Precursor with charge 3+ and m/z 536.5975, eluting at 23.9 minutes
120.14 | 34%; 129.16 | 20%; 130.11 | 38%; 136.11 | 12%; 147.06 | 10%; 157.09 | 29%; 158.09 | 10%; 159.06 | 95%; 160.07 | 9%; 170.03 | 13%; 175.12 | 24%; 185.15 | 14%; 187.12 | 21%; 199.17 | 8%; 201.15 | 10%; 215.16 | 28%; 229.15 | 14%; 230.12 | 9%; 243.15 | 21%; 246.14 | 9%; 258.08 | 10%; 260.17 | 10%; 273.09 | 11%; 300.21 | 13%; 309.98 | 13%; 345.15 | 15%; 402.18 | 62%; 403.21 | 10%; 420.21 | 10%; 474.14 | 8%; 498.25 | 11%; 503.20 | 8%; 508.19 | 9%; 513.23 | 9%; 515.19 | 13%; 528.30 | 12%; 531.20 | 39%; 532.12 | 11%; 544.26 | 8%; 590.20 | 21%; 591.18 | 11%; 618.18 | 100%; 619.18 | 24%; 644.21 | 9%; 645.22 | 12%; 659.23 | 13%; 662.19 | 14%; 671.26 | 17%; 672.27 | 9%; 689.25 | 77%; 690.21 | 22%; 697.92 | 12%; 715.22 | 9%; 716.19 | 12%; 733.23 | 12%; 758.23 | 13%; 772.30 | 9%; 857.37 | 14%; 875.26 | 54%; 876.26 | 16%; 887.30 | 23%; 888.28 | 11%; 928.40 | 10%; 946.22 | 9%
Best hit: LETGNFAWASEGVAR
Confidence: secure
PTMs: none
Chemical formula: C71H106N20O23
Theoretical neutral mass: 1606.7740 Da
Share of listed intensity explained: 55%
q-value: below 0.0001
Protein: Small ribosomal subunit protein eS8 (RpS8, Q8MLY8)
Position in protein: 60-74
Stretches of unproven order: L1-N5
Peak identities: 175.12 y1, 246.14 y2, 345.15 y3, 402.18 y4, 531.20 y5, 618.18 y6, 689.25 y7, 875.26 y8, 474.14 y9++, 515.19 b5, 662.19 b6, 733.23 b7, 513.23 y5-H2O, 644.21 b6-H2O, 645.22 b6-NH3, 715.22 b7-H2O, 120.14 Imm-F, 159.06 Imm-W, 403.21 y4 M+1, 532.12 y5 M+1, 619.18 y6 M+1, 690.21 y7 M+1, 876.26 y8 M+1

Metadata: Species listed for the study: Drosophila melanogaster and Homo sapiens. Sample conditions: strain: S2. The digest was prepared with trypsin. Acquisition instrument: Orbitrap Fusion. Fragment m/z values are accurate only to about 0.5.